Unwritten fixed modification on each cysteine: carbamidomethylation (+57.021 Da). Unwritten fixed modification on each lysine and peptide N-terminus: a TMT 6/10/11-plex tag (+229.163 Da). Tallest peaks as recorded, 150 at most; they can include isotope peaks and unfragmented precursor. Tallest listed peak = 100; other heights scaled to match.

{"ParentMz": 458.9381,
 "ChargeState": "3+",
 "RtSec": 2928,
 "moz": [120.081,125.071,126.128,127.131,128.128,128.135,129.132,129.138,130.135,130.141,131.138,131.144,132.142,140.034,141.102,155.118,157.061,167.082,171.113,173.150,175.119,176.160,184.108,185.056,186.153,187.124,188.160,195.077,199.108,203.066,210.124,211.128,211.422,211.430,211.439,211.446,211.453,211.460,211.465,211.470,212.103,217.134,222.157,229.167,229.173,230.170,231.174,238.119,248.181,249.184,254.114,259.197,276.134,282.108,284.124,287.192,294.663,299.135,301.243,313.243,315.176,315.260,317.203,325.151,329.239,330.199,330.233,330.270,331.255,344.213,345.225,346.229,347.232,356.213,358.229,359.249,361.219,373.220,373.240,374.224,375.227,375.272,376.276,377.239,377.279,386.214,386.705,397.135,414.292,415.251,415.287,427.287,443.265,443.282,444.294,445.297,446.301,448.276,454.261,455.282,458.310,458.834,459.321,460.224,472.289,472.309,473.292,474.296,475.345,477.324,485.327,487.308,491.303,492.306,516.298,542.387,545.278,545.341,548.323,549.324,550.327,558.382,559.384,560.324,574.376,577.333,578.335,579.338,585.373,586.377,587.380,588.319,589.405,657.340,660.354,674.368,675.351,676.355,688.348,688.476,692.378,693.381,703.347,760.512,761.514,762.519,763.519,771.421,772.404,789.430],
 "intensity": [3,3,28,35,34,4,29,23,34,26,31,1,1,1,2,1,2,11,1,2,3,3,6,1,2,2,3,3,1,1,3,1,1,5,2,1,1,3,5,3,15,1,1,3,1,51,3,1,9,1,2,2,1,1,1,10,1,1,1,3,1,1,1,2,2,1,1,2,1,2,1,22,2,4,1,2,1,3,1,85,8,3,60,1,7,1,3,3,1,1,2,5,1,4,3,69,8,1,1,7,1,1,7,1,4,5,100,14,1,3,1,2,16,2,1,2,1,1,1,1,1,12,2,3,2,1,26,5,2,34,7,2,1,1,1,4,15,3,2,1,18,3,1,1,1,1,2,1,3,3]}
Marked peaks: 376.276 is y1; 491.303 is y2; 578.335 is y3; 692.378 is y4; 789.430 is y5; 287.192 is b1; 374.224 is b2; 473.292 is b3; 586.377 is b4; 359.249 is y1-NH3; 560.324 is y3-H2O; 674.368 is y4-H2O; 675.351 is y4-NH3; 771.421 is y5-H2O; 772.404 is y5-NH3; 386.214 is y5-H2O^2; 386.705 is y5-NH3^2; 356.213 is b2-H2O; 455.282 is b3-H2O; 259.197 is a1; 346.229 is a2; 445.297 is a3; 558.382 is a4; 184.108 is PN-CO internal; 185.056 is SD-H2O internal; 203.066 is SD internal; 212.103 is PN internal; 299.135 is PNS internal; 230.170 is whole tag; 126.128 is reporter ion; 127.131 is reporter ion; 128.128 is reporter ion; 128.135 is reporter ion; 129.132 is reporter ion; 129.138 is reporter ion; 130.135 is reporter ion; 130.141 is reporter ion; 131.138 is reporter ion; 131.144 is reporter ion; 132.142 is reporter ion M+1; 231.174 is whole tag M+1; 347.232 is a2 M+1; 375.227 is b2 M+1; 377.279 is y1 M+1; 446.301 is a3 M+1; 474.296 is b3 M+1; 492.306 is y2 M+1; 559.384 is a4 M+1; 579.338 is y3 M+1; 587.380 is b4 M+1; 676.355 is y4-NH3 M+1; 693.381 is y4 M+1
Call: GSVLPNSDK
Match confidence: 99%
Modifications: only the fixed ones
Chemical formula: C54[13C]8H105N13[15N]2O19
Monoisotopic mass: 1373.7920 Da
Precursor mass error: +0.3 ppm
Share of listed intensity explained: 83%
Cleavages seen: 8 of 8
Species: Mus musculus
Measured neutral mass: 1373.792 Da

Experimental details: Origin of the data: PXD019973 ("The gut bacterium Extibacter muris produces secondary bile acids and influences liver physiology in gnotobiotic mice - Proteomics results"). The sample originates from Mus musculus. Conditions of this sample: material: liver. Protease used: trypsin. For these measurements the instrument was Q Exactive HF.